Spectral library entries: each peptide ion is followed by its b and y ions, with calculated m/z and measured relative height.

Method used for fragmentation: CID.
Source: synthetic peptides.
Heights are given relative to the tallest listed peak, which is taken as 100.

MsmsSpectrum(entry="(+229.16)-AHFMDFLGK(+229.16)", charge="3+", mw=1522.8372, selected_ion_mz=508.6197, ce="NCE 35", m_z=np.array([273.69, 293.17, 347.23, 358.69, 376.28, 416.20, 433.30, 438.27, 489.74, 546.38, 574.79, 585.33, 693.45, 716.38, 808.48, 831.40, 978.47]), rel_int=np.array([1.0, 8.0, 1.0, 7.0, 7.0, 65.0, 100.0, 7.0, 99.0, 90.0, 11.0, 4.0, 8.0, 2.0, 7.0, 4.0, 3.0]), label=["y(3)^2", "b(3)^2", "y(4)^2", "b(4)^2", "y(1)", "b(5)^2", "y(2)", "b(2)", "b(6)^2", "y(3)", "b(8)^2", "b(3)", "y(4)", "b(4)", "y(5)", "b(5)", "b(6)"])

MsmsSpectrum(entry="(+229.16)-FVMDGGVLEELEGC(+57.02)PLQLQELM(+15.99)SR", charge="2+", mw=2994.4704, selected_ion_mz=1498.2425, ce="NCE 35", m_z=np.array([476.31, 607.35, 722.37, 779.37, 836.42, 892.46, 935.49, 1020.51, 1048.57, 1177.61, 1230.65, 1306.66, 1390.68, 1419.74, 1447.70, 1548.78, 1576.75, 1605.80, 1689.83, 1765.83, 1818.87, 1947.92, 1975.97]), rel_int=np.array([7.9, 7.9, 100.0, 7.9, 15.8, 7.9, 26.3, 5.3, 21.1, 26.3, 26.3, 29.0, 5.3, 21.1, 26.3, 31.6, 10.5, 7.9, 10.5, 23.7, 7.9, 7.9, 5.3]), label=["b(2)", "b(3)", "b(4)", "y(6)", "b(6)", "y(7)", "b(7)", "y(8)", "b(8)", "b(9)", "y(10)", "b(10)", "y(11)", "b(11)", "y(12)", "b(12)", "y(13)", "b(13)", "y(14)", "b(14)", "y(15)", "y(16)", "b(16)"])

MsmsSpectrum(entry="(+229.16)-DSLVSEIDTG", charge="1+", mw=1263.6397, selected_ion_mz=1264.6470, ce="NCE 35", m_z=np.array([405.20, 432.23, 545.31, 644.38, 720.34, 731.41, 833.43, 860.46, 973.54, 1088.57]), rel_int=np.array([4.5, 22.7, 50.0, 72.7, 4.5, 54.5, 22.7, 100.0, 40.9, 68.2]), label=["y(4)", "b(2)", "b(3)", "b(4)", "y(7)", "b(5)", "y(8)", "b(6)", "b(7)", "b(8)"])

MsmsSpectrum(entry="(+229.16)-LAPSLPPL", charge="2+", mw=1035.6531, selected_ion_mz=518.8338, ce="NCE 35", m_z=np.array([229.15, 326.21, 414.29, 439.29, 598.38, 623.38, 694.41, 711.46, 808.51]), rel_int=np.array([6.0, 90.0, 2.0, 3.0, 2.0, 2.0, 1.0, 100.0, 3.0]), label=["y(2)", "y(3)", "b(2)", "y(4)", "b(4)", "y(6)", "y(7)", "b(5)", "b(6)"])

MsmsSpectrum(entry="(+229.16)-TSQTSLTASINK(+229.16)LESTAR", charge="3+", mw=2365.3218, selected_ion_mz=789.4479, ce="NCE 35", m_z=np.array([331.22, 418.25, 434.24, 517.31, 546.31, 563.28, 574.34, 630.88, 647.36, 674.39, 676.36, 709.91, 734.39, 760.44, 816.98, 845.99, 847.47, 860.49, 902.53, 911.02, 948.52, 967.05, 975.05, 1010.57, 1018.56, 1019.56, 1033.62, 1061.09, 1096.61, 1106.59, 1147.66, 1260.75, 1347.78, 1418.82, 1519.86]), rel_int=np.array([9.5, 9.5, 42.8, 9.5, 28.6, 14.3, 14.3, 23.8, 33.3, 28.6, 28.6, 19.0, 38.1, 28.6, 9.5, 33.3, 38.1, 38.1, 42.8, 42.8, 14.3, 76.2, 14.3, 19.0, 81.0, 28.6, 9.5, 23.8, 85.7, 100.0, 23.8, 9.5, 14.3, 9.5, 9.5]), label=["b(1)", "b(2)", "y(4)", "y(7)^2", "b(3)", "y(5)", "y(8)^2", "y(9)^2", "b(4)", "y(10)^2", "y(6)", "y(11)^2", "b(5)", "y(12)^2", "y(13)^2", "b(12)^2", "b(6)", "y(14)^2", "b(13)^2", "y(15)^2", "b(7)", "b(14)^2", "y(16)^2", "b(15)^2", "y(17)^2", "b(8)", "y(7)", "b(16)^2", "b(17)^2", "b(9)", "y(8)", "y(9)", "y(10)", "y(11)", "y(12)"])